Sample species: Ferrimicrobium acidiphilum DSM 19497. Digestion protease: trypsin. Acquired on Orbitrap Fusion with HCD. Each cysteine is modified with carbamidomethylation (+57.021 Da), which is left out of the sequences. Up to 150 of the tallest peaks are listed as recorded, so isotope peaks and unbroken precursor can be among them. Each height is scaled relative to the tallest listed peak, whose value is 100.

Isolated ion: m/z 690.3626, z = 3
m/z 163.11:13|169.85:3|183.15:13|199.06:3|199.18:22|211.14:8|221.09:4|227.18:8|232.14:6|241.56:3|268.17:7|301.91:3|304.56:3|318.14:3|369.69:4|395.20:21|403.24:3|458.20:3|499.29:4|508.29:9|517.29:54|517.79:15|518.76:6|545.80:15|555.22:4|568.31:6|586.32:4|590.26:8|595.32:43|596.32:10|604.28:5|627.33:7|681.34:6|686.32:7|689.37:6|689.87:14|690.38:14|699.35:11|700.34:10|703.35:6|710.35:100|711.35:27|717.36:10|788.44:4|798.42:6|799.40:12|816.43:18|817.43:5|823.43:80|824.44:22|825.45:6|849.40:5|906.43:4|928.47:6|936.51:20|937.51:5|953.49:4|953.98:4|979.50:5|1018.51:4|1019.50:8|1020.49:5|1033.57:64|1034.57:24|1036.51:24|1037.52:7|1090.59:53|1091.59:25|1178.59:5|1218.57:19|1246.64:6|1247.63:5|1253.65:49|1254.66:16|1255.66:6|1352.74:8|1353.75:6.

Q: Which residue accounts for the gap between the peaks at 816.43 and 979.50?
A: The residue matching the gap of 163.07 is tyrosine (Y), residue mass 163.06.

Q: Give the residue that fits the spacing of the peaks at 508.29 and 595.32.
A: The gap comes to 87.03. The residue that fits is serine (S), residue mass 87.03.

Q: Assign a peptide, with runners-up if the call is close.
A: LINSASMVYGPLLDSLYGR
Match probability: 99%
Alternatives: none

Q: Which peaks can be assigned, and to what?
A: 183.15: internal PL-CO, 199.18: a2+, 211.14: internal PL, 221.09: internal YG, 227.18: b2+, 232.14: y2+, 268.17: internal GPL, 318.14: internal YGP, 395.20: y3+, 499.29: b5+, 508.29: y4+, 517.29: y9++, 517.79: y9++ iso1, 545.80: y10++, 568.31: b6-H2O+, 586.32: b6+, 595.32: y5+, 596.32: y5+ iso1, 627.33: y11++, 699.35: b7-H2O+, 700.34: b7-NH3+, 710.35: y6+, 711.35: y6+ iso1, 717.36: b7+, 788.44: a8+, 798.42: b8-H2O+, 799.40: b8-NH3+, 816.43: b8+, 817.43: b8+ iso1, 823.43: y7+, 824.44: y7+ iso1, 825.45: y7+ iso2, 936.51: y8+, 937.51: y8+ iso1, 979.50: b9+, 1018.51: b10-H2O+, 1033.57: y9+, 1034.57: y9+ iso1, 1036.51: b10+, 1037.52: b10+ iso1, 1090.59: y10+, 1091.59: y10+ iso1, 1253.65: y11+, 1254.66: y11+ iso1, 1255.66: y11+ iso2

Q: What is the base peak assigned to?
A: m/z 710.35: y6+, the last 6 residues (DSLYGR), charge 1+.

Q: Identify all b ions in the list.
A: b2, b5, b6, b7, b8, b9 and b10.

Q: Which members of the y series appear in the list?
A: y2, y3, y4, y5, y6, y7, y8, y9, y10 and y11.

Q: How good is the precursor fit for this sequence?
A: The mass error is -0.2 ppm, as the calculated m/z is 690.3627.